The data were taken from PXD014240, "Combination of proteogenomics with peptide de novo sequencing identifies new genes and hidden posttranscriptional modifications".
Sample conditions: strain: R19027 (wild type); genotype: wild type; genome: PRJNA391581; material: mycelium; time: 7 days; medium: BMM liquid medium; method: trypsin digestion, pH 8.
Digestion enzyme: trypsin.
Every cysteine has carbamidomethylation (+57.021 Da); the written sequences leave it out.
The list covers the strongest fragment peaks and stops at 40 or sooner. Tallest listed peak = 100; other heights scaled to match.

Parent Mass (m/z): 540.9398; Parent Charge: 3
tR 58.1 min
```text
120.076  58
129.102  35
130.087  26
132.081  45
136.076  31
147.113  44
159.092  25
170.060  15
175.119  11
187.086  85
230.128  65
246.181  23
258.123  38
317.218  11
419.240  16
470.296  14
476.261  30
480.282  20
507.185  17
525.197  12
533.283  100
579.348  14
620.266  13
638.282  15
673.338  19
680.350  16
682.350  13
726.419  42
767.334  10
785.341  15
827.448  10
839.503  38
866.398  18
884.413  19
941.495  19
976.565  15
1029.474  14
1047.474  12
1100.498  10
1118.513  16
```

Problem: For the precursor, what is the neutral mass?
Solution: Mass (neutral) 1619.798 Da, computed as (m/z − 1.00728) × 3.

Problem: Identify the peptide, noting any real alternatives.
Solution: AWEEEHLFVYAVK
How sure: 99%

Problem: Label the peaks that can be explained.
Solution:
* 147.113 = y1
* 246.181 = y2
* 317.218 = y3
* 480.282 = y4
* 579.348 = y5
* 726.419 = y6
* 839.503 = y7
* 976.565 = y8
* 682.350 = y11(2+)
* 258.123 = b2
* 129.102 = y1-H2O
* 130.087 = y1-NH3
* 673.338 = y11-H2O(2+)
* 230.128 = a2
* 525.197 = int. EEEH
* 136.076 = immonium Y
* 159.092 = immonium W
Likely co-fragmented peptide: KLEVLEDNFGGPFR, 3+, precursor 540.95. Ions: y1 175.119, y3 419.240, b4 470.296, y4 476.261, y5 533.283, y6 680.350, b7 827.448, b8 941.495